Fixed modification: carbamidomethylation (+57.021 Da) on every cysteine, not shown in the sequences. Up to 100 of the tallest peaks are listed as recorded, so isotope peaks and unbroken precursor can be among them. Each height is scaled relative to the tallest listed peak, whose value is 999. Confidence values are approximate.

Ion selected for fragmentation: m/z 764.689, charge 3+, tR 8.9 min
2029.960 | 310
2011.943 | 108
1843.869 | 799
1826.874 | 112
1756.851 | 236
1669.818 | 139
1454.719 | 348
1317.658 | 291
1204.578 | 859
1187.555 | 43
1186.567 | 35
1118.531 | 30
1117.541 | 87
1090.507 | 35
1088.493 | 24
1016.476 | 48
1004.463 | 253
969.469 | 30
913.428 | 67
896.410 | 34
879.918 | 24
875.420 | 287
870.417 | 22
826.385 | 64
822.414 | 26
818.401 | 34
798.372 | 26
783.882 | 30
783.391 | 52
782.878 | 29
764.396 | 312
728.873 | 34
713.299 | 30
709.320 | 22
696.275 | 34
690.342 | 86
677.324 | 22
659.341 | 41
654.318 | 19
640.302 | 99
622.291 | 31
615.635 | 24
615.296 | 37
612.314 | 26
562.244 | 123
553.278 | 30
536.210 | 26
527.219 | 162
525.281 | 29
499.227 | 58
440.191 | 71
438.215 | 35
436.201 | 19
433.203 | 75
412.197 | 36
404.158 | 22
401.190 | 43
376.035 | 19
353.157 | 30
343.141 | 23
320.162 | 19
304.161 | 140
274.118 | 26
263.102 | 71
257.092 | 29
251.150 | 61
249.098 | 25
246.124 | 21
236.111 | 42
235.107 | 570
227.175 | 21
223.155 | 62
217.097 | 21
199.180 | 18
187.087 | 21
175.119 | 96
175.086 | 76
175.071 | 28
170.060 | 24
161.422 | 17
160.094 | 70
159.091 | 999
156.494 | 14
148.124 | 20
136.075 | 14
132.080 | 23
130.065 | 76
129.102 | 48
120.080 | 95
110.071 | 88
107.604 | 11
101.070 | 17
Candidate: DFWSSSQHISIEGQKEEER
Est. probability: 0.99
Alternatives: none in contention
Elemental formula: C98H146N28O36
Explained intensity: 80%
Bonds covered: 16 of 18
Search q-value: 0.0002
Neutral mass: 2291.045 Da
Labelled peaks:
101.070 → imm(Q)
110.071 → imm(H)
120.080 → imm(F)
159.091 → imm(W)
160.094 → imm(W) iso1
175.071 → internal SS
175.119 → y1
223.155 → internal HI-CO
235.107 → a2
236.111 → a2 iso1
246.124 → internal WS-CO
251.150 → internal HI
263.102 → b2
274.118 → internal WS
304.161 → y2
353.157 → internal SQH
401.190 → y6-NH3²⁺
433.203 → y3
438.215 → y7²⁺
440.191 → internal SSQH
536.210 → b4
562.244 → y4
615.296 → y16³⁺
615.635 → y16³⁺ iso1
659.341 → y11²⁺
677.324 → y17³⁺
690.342 → y5
709.320 → b12²⁺
782.878 → y13-H2O²⁺
783.391 → y13-NH3²⁺
818.401 → y6
870.417 → y15-NH3²⁺
875.420 → y7
913.428 → y16-H2O²⁺
1004.463 → y8
1088.493 → b9
1117.541 → y9
1186.567 → y10-H2O
1187.555 → y10-NH3
1204.578 → y10
1317.658 → y11
1454.719 → y12
1669.818 → y14
1756.851 → y15
1826.874 → y16-NH3
1843.869 → y16
2011.943 → y17-H2O
2029.960 → y17

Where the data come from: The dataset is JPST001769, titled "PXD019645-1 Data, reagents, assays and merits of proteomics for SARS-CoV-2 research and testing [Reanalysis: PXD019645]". Protease used: trypsin. The instrument used was Orbitrap Fusion Lumos.